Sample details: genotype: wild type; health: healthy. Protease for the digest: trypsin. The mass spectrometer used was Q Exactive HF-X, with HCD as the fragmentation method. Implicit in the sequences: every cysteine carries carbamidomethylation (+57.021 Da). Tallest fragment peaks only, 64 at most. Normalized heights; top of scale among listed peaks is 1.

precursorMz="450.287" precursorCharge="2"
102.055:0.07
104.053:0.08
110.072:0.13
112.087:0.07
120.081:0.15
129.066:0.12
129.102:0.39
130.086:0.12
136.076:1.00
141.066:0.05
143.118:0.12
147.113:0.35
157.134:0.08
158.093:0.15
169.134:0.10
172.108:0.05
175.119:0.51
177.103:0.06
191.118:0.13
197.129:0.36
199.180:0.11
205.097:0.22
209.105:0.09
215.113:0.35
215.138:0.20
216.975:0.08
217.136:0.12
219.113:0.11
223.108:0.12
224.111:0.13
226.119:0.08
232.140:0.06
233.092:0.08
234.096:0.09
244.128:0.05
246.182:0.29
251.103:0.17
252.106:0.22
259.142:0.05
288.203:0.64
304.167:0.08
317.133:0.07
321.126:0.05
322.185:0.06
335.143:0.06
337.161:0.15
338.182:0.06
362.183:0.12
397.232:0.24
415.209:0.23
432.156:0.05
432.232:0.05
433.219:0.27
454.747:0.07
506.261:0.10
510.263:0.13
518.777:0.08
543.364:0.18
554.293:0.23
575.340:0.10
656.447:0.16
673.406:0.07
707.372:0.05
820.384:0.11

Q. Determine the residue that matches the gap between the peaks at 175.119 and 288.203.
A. Observed 113.084, residue mass 113.084, matched to leucine or isoleucine (L/I).

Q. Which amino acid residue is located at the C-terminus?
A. R, arginine.

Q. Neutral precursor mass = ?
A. Neutral mass = 2 × (m/z − 1.00728) = 898.559 Da.

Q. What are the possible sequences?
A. DKLAAILR 90% or DKLLIAAR 5%

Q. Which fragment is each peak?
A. y1+ 175.119 | y2+ 288.203 | y5+ 543.364 | y6+ 656.447 | b2+ 244.128 | y1-NH3+ 158.093 | b2-H2O+ 226.119 | imm. R-NH3 112.087

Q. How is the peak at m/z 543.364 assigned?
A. The ion y5+ accounts for m/z 543.364: the last 5 residues (AAILR), charge 1+.

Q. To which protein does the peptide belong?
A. Stabilin-1 (Stab1, Q8R4Y4), residues 1790 to 1797.

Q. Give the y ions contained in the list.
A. y1, y2, y5 and y6.